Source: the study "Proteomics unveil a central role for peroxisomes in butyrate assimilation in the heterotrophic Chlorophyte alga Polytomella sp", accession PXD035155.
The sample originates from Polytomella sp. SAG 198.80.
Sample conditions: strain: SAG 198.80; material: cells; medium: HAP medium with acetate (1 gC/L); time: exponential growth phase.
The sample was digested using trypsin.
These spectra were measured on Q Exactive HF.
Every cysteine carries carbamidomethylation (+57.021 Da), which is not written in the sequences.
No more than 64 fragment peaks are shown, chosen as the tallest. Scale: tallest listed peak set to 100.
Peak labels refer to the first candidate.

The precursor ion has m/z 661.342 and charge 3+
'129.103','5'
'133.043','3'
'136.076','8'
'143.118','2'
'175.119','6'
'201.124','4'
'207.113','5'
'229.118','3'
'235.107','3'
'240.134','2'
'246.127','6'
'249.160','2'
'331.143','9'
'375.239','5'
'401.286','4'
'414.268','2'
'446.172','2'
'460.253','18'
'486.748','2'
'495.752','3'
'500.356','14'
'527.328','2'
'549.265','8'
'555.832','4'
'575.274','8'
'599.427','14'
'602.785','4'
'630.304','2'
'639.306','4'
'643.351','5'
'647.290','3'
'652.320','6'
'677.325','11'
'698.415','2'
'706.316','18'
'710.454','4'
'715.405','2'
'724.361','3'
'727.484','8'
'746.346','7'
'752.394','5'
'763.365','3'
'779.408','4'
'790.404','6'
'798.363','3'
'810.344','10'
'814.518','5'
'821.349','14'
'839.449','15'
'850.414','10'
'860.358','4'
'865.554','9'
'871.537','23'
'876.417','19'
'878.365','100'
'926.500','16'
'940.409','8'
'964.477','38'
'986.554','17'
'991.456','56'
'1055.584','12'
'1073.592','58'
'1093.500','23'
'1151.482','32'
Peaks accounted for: 175.119 -> y1 +R, 401.286 -> y3 +IL, 500.356 -> y4 +V, 599.427 -> y5 +V, 727.484 -> y6 +Q, 814.518 -> y7 +S, 871.537 -> y8 +G, 986.554 -> y9 +D, 1073.592 -> y10 +S, 235.107 -> b2 +YA, 810.344 -> b7, 710.454 -> y6-NH3, 1055.584 -> y10-H2O, 746.346 -> b7-CH4SO, 1151.482 -> b11-NH3, 207.113 -> a2, 136.076 -> Imm-Y
Leading candidate: YAGDKM(ox)QVSDGSQVVILR, 99%
Theoretical neutral mass: 1980.9939 Da
Intensity explained: 32%
From protein: 20 kDa chaperonin, chloroplastic (PPAR00522_LOCUS6160, A0A7S0UWH3)